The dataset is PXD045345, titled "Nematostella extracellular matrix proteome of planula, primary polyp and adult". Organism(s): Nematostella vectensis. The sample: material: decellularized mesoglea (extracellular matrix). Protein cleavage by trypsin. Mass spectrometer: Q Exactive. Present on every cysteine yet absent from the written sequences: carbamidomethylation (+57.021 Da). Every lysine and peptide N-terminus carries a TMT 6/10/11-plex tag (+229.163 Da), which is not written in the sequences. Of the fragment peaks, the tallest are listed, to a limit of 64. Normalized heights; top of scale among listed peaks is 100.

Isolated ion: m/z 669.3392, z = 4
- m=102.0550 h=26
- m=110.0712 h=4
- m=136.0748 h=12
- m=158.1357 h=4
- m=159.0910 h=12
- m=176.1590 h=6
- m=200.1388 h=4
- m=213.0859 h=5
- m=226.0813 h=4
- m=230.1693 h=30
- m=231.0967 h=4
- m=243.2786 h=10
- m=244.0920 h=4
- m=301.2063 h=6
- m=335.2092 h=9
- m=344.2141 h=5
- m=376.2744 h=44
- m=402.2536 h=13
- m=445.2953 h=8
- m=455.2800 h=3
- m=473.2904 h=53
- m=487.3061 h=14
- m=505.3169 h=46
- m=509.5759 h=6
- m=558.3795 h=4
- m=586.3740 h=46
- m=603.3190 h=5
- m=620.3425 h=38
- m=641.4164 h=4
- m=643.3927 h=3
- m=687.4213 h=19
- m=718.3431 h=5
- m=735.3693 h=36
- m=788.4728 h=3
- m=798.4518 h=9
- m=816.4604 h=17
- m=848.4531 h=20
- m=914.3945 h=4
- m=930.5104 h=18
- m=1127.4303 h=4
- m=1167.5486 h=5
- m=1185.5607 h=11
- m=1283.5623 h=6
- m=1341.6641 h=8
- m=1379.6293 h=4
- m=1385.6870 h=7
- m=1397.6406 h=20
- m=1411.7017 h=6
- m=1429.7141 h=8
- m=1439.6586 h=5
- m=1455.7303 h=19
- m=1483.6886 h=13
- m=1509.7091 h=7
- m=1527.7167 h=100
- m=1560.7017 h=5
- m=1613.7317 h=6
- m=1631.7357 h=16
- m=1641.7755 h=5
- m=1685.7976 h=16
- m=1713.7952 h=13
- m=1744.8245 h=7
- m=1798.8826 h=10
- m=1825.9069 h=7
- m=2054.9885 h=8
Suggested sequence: ATALTENIAYPDWILDDEK + a calcium ion in place of two protons (+37.947 Da) (site open)
Assignment confidence: high
Precursor neutral mass: 2673.328 Da
Identified fragments: 102.0550 [E immonium] | 136.0748 [Y immonium] | 159.0910 [W immonium] | 213.0859 [TE-H2O internal] | 226.0813 [EN-H2O internal] | 230.1693 [whole tag] | 231.0967 [TE internal] | 244.0920 [EN internal] | 301.2063 [b1] | 376.2744 [y1] | 402.2536 [b2] | 445.2953 [a3] | 455.2800 [b3-H2O] | 473.2904 [b3] | 487.3061 [y2-H2O] | 505.3169 [y2] | 558.3795 [a4] | 586.3740 [b4] | 603.3190 [y3-NH3] | 620.3425 [y3] | 687.4213 [b5] | 718.3431 [y4-NH3] | 735.3693 [y4] | 788.4728 [a6] | 798.4518 [b6-H2O] | 816.4604 [b6] | 848.4531 [y5] | 930.5104 [b7] | 1283.5623 [y8-NH3] | 1379.6293 [y9-H2O] | 1397.6406 [y9] | 1509.7091 [b12-H2O] | 1527.7167 [b12] | 1560.7017 [y10] | 1613.7317 [y11-H2O] | 1631.7357 [y11] | 1685.7976 [a13] | 1713.7952 [b13] | 1744.8245 [y12] | 2054.9885 [b16]